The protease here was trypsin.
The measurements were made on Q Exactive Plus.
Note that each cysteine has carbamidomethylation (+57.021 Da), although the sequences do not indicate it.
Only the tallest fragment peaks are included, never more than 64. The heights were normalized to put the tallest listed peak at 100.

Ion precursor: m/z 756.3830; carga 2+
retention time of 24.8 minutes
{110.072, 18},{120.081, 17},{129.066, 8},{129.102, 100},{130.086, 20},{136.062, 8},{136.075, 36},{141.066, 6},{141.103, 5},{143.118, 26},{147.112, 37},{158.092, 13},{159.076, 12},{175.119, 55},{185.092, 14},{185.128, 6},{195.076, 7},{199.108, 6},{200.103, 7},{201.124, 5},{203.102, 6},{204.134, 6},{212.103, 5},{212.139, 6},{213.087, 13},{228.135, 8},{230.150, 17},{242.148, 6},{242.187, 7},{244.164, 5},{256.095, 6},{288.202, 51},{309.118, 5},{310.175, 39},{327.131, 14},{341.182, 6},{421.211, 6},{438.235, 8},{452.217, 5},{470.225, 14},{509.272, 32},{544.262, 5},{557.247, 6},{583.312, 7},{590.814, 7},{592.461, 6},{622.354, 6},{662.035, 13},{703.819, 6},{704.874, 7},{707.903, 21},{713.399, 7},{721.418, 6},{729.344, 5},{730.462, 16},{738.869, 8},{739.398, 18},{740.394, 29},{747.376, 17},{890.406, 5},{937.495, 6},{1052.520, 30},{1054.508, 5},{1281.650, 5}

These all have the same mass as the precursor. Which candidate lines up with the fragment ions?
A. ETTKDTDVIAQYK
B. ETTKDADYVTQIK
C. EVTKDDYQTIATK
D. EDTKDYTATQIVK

The peptide is ETTKDTDVIAQYK (A).

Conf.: 99%
Identified fragments: [(147.11, "y1+"), (310.18, "y2+"), (438.24, "y3+"), (509.27, "y4+"), (622.35, "y5+"), (721.42, "y6+"), (937.50, "y8+"), (1052.52, "y9+"), (590.81, "y10++"), (1281.65, "y11+"), (890.41, "b8+"), (129.10, "y1-H2O+"), (130.09, "y1-NH3+"), (421.21, "y3-NH3+"), (213.09, "b2-H2O+"), (557.25, "b5-H2O+"), (203.10, "a2+"), (747.38, "p-H2O++"), (136.08, "imm. Y")]